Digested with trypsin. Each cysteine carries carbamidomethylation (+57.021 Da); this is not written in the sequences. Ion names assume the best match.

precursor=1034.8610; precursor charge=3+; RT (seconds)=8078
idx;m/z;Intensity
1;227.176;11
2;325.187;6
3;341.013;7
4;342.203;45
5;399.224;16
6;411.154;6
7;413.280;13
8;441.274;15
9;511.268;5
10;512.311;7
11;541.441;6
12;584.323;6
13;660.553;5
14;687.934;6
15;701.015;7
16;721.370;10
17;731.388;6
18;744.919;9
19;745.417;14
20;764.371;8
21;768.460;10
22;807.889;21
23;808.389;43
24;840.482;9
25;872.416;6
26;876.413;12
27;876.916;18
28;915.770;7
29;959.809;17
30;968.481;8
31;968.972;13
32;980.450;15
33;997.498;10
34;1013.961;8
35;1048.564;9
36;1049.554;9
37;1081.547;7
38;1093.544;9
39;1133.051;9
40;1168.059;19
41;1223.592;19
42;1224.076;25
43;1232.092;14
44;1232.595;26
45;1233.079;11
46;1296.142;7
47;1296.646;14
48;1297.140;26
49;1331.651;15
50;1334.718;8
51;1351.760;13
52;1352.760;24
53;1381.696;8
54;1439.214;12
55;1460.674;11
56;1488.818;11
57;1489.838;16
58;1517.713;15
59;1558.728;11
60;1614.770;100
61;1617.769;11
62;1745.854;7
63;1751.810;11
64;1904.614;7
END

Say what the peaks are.
- 764.371: y6
- 980.450: y8
- 1093.544: y9
- 1460.674: y12
- 1517.713: y13
- 1614.770: y14
- 807.889: y14++
- 1751.810: y15
- 876.413: y15++
- 968.481: y17++
- 1168.059: y21++
- 1232.092: y22++
- 1296.142: y23++
- 1331.651: y24++
- 227.176: b2
- 342.203: b3
- 441.274: b4
- 512.311: b5
- 768.460: b7
- 584.323: b11++
- 1351.760: b13
- 1488.818: b14
- 744.919: b14++
- 1223.592: y10-NH3
- 1334.718: b13-NH3
- 413.280: a4
- 399.224: int(IDVA)
- 745.417: b14++ isotope
- 876.916: y15++ isotope
- 1232.595: y22++ isotope
- 1296.646: y23++ isotope
- 1297.140: y23++ 2nd isotope

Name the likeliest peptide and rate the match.
#1 IIDVAKQANVDAIHPGYGFLSENEQFAR (confidence 99%)

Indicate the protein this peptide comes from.
Pyruvate carboxylase (pycA, A0A0H3JRU9), residues 69 to 96.

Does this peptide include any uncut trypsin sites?
Cleavage did not occur after K6; the total is 1.